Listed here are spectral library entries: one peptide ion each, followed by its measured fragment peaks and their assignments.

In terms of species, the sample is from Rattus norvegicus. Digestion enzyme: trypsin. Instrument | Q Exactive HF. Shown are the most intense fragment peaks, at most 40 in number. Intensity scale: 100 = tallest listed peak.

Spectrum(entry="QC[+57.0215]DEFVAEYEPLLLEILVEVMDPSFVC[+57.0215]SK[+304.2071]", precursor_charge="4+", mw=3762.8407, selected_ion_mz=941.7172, peak_mz=np.array([120.081, 136.076, 183.149, 211.144, 229.118, 243.134, 324.229, 342.203, 348.257, 356.218, 431.229, 451.320, 516.139, 538.352, 566.355, 663.208, 679.440, 680.234, 698.382, 762.277, 779.303, 780.453, 797.451, 850.338, 851.491, 944.519, 961.365, 964.576, 979.382, 1031.550, 1093.619, 1128.604, 1142.445, 1206.703, 1243.632, 1253.475, 1271.490, 1374.672, 1481.626, 1594.708]), rel_int=np.array([20, 17, 9, 12, 11, 8, 14, 8, 34, 10, 7, 30, 9, 57, 19, 11, 9, 8, 100, 9, 20, 17, 40, 15, 16, 11, 8, 9, 25, 8, 7, 64, 18, 8, 10, 13, 53, 7, 22, 22]), ann=["imm F", "imm Y", "int PL-CO", "int PL", "int VE", "int LE", "int PLL", "int LVE", "", "int LLE", "int PSFV", "y(1)", "b(4)-NH3", "y(2)", "int PLLLE", "b(5)-NH3", "int PLLLEI", "b(5)", "y(3)", "b(6)-NH3", "b(6)", "", "y(4)", "b(7)", "", "y(5)", "b(8)-H2O", "", "b(8)", "y(6)", "", "y(7)", "b(9)", "", "y(8)", "b(10)-H2O", "b(10)", "y(9)", "b(12)", "b(13)"])
Probability correct: 0.99

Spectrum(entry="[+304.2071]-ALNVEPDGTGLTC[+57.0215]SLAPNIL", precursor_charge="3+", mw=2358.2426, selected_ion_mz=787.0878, peak_mz=np.array([120.081, 184.108, 200.139, 212.103, 213.087, 228.134, 270.108, 280.166, 297.192, 325.187, 348.256, 353.145, 376.251, 410.167, 451.320, 456.281, 489.335, 513.266, 541.261, 603.378, 624.298, 674.452, 702.447, 725.396, 803.494, 825.467, 831.489, 871.361, 881.487, 882.489, 995.574, 1043.569, 1055.481, 1073.494, 1201.638, 1240.648, 1258.660, 1371.745, 1472.794, 2359.241]), rel_int=np.array([5, 4, 4, 39, 5, 4, 6, 7, 4, 17, 5, 6, 13, 5, 8, 17, 12, 4, 4, 55, 4, 6, 37, 7, 6, 4, 100, 4, 10, 12, 5, 7, 5, 7, 4, 10, 8, 5, 4, 4]), ann=["", "int PN-CO", "int LN-CO", "int PN", "int PD", "int LN", "int PDG", "", "", "int PNI", "a(1)", "", "b(1)", "", "", "y(4)", "b(2)", "", "int PDGTGL", "b(3)", "", "a(4)", "b(4)", "", "a(5)", "", "b(5)", "", "", "", "", "b(7)", "", "", "b(9)", "b(10)-H2O", "b(10)", "b(11)", "b(12)", "p"])
Probability correct: 0.99